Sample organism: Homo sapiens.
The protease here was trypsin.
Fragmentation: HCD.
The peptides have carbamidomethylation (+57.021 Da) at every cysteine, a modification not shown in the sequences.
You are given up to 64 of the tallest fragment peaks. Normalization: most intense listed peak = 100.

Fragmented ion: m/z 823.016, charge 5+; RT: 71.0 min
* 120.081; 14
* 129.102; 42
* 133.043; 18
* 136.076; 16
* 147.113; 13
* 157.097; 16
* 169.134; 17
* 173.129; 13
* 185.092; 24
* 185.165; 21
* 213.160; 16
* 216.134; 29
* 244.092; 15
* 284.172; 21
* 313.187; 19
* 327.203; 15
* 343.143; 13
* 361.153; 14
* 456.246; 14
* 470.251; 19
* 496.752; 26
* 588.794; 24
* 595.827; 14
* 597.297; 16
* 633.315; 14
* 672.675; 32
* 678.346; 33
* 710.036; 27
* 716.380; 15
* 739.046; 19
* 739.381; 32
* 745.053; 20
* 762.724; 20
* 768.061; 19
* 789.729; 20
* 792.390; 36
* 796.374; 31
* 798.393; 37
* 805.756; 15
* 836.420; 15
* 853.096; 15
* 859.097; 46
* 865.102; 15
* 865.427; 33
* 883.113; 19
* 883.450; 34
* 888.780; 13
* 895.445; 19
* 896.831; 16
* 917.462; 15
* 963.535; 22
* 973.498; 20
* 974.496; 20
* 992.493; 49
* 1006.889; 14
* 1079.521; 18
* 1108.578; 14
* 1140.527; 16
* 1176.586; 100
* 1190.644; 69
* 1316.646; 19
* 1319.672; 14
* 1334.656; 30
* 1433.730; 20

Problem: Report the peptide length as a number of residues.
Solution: 37 amino acid residues.

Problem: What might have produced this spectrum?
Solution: PSKPLCSVQGRPETGHTISLSCLSALGTPSPVYYWHK
Chance of being right: 0.99

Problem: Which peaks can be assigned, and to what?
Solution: 129.102 (y1-H2O+) | 133.043 (Imm-C(cam)) | 136.076 (Imm-Y) | 147.113 (y1+) | 157.097 (b3++) | 185.092 (b2+) | 216.134 (int. SK) | 284.172 (y2+) | 313.187 (b3+) | 343.143 (int. LCS-H2O) | 361.153 (int. LCS) | 470.251 (y3+) | 496.752 (y7++) | 588.794 (y9++) | 633.315 (y4+) | 678.346 (b19+++) | 745.053 (b21+++) | 796.374 (y5+) | 798.393 (b22+++) | 865.102 (b24+++) | 888.780 (b25+++) | 895.445 (y6+) | 973.498 (b18++) | 992.493 (y7+) | 1079.521 (y8+) | 1176.586 (y9+) | 1316.646 (y11-H2O+) | 1334.656 (y11+)

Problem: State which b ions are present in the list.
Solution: b2, b3, b18, b19, b21, b22, b24 and b25.

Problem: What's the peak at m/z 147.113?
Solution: mz=147.113; ion=y1+; description=the last residue (K), charge 1+

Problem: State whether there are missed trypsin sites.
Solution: None present.

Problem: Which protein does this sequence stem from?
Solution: V-set and immunoglobulin domain-containing protein 1 (VSIG1, Q86XK7), residues 140 to 176.